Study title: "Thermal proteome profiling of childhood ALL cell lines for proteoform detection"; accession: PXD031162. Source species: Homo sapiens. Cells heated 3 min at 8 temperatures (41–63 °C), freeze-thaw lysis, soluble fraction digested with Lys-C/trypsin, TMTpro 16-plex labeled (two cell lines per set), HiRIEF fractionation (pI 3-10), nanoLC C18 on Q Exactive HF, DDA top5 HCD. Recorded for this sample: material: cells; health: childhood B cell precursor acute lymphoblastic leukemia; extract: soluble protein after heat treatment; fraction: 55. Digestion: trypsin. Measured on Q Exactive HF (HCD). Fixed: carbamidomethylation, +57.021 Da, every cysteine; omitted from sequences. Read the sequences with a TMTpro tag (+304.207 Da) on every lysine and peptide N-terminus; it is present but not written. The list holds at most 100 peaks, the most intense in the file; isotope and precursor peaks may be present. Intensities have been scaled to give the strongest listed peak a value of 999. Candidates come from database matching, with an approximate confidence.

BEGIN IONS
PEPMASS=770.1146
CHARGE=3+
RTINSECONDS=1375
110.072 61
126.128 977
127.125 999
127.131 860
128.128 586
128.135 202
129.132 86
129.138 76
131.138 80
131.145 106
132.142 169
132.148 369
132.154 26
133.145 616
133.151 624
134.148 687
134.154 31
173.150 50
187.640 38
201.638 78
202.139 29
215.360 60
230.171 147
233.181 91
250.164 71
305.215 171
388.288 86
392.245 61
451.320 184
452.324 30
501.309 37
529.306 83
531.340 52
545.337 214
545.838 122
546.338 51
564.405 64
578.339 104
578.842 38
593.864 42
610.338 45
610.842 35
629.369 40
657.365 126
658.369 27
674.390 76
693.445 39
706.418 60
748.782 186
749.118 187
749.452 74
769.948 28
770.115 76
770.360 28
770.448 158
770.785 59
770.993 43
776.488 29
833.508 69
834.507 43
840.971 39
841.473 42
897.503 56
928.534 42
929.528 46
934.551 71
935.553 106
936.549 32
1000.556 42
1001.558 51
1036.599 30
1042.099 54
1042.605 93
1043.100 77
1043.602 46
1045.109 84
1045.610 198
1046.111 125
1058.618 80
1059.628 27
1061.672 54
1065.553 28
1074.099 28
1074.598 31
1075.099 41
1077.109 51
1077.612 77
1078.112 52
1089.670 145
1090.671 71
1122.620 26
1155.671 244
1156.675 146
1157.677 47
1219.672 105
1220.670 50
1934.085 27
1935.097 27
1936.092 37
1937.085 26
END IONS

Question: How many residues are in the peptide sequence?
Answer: It contains 12 residues.

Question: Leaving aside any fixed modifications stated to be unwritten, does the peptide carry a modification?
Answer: Yes, it has oxidation on M9.

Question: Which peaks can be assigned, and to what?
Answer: 451.320 = y1 | 564.405 = y2 | 693.445 = y3 | 897.503 = y5 | 1122.620 = y7 | 1219.672 = y8 | 610.338 = y8^2 | 392.245 = b1 | 529.306 = b2 | 657.365 = b3 | 1089.670 = b4 | 545.337 = b4^2 | 593.864 = b5^2 | 706.418 = b7^2 | 776.488 = y4-64 | 833.508 = y5-64 | 1058.618 = y7-64 | 1155.671 = y8-64 | 578.339 = y8-64^2 | 501.309 = a2 | 629.369 = a3 | 1061.672 = a4 | 748.782 = precursor-64^3 | 770.115 = precursor^3 | 110.072 = Imm-H | 305.215 = cleaved tag | 126.128 = reporter | 127.125 = reporter | 127.131 = reporter | 128.128 = reporter | 128.135 = reporter | 129.132 = reporter | 129.138 = reporter | 131.138 = reporter | 131.145 = reporter | 132.142 = reporter | 132.148 = reporter | 132.154 = reporter | 133.145 = reporter | 133.151 = reporter | 134.148 = reporter | 134.154 = reporter | 452.324 = y1 M+1 | 545.838 = b4^2 M+1 | 546.338 = b4^2 M+2 | 578.842 = y8-64^2 M+1 | 610.842 = y8^2 M+1 | 658.369 = b3 M+1 | 749.118 = precursor-64^3 M+1 | 749.452 = precursor-64^3 M+2 | 770.448 = precursor^3 M+1 | 770.785 = precursor^3 M+2 | 834.507 = y5-64 M+1 | 1059.628 = y7-64 M+1 | 1090.671 = b4 M+1 | 1156.675 = y8-64 M+1 | 1157.677 = y8-64 M+2 | 1220.670 = y8 M+1

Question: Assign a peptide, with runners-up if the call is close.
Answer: SHQKPPQGM(ox)EIK, probability 99%

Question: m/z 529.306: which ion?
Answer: Ion b2 is the peak at m/z 529.306: the first 2 residues (SH), charge 1+.

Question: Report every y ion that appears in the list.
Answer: y1, y2, y3, y5, y7 and y8.